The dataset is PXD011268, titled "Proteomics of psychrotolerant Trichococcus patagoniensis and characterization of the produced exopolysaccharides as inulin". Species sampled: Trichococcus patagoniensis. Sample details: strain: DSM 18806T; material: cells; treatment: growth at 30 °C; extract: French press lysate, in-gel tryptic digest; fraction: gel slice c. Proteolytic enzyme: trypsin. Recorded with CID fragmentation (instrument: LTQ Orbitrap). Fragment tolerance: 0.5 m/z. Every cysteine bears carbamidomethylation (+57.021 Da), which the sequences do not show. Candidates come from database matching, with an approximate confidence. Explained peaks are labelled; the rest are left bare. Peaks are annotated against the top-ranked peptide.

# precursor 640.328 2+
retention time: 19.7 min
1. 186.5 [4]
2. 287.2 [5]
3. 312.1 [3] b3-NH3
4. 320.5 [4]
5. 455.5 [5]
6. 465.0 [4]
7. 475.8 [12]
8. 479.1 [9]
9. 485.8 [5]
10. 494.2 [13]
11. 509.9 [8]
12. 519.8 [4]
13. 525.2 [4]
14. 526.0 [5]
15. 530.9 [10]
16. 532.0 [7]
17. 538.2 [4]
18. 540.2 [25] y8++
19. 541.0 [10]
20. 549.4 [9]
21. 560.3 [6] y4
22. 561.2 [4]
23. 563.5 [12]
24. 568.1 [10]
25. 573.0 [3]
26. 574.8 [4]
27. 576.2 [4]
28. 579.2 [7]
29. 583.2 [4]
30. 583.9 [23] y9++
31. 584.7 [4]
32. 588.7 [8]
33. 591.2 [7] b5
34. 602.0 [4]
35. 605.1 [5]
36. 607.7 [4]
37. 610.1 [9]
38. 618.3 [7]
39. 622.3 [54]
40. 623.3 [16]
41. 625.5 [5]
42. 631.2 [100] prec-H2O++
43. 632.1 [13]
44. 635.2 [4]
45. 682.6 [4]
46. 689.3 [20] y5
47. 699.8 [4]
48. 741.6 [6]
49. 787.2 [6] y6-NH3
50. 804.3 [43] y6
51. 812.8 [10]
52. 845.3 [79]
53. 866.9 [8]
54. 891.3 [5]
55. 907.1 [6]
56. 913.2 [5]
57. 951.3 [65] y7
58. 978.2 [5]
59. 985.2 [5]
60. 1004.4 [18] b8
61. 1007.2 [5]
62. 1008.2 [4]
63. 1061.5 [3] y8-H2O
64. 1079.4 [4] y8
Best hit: LSKFDEFHTR
How sure: very strong
Chemical formula: C58H86N16O17
Monoisotopic mass: 1278.6357 Da
Share of listed intensity explained: 42%
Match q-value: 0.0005
Protein match: ATP-dependent 6-phosphofructokinase (pfkA, A0A2T5ILH8)
Protein positions: 234-243
Neutral mass: 1278.641 Da
Order not shown by the fragments: F7-H8, T9-R10